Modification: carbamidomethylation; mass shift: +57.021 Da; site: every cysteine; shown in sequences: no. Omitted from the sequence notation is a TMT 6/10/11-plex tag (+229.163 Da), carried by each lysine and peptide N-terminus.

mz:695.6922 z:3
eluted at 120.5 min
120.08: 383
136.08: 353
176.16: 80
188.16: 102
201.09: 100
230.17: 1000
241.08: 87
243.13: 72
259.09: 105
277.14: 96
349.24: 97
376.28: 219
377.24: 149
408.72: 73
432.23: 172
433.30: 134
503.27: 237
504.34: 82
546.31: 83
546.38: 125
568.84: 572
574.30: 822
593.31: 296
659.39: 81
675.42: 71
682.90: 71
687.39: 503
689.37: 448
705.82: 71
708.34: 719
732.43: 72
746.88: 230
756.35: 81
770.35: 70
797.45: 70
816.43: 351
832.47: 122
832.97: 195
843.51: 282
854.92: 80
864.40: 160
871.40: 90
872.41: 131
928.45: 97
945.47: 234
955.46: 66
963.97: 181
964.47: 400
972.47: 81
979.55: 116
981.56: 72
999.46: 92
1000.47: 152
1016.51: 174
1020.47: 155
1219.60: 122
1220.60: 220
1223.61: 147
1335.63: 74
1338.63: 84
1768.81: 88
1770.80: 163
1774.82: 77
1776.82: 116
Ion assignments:
| m/z | ion |
|---|---|
| 230.17 | whole tag |
| 708.34 | b4 |
| 689.37 | y9++ |
| 120.08 | Imm-F |
| 136.08 | Imm-Y |
| 593.31 | b3 |
| 746.88 | y10++ |
| 376.28 | y1 |
| 377.24 | b1 |
| 433.30 | y2 |
| 546.38 | y3 |
| 349.24 | a1 |
| 999.46 | b6 |
| 871.40 | b5 |
| 854.92 | y12++ |
| 675.42 | y4 |
Assignment: FTDDYQLFEELGK, carrying a sodium ion in place of a proton (+21.982 Da) at an undetermined site
How sure: 90%
Other possibilities: none found
Protein: Calcium/calmodulin-dependent protein kinase type II subunit gamma (Camk2g, Q923T9)
Residues: 10-22

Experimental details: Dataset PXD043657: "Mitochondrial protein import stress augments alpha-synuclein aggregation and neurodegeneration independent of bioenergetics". Material from Mus musculus was analysed. Recorded for this sample: material: spinal cord, Triton X-100 insoluble fraction; extract: 0.5% Triton X-100 insoluble fraction. The proteins were cleaved with trypsin. Run on Orbitrap Fusion Lumos.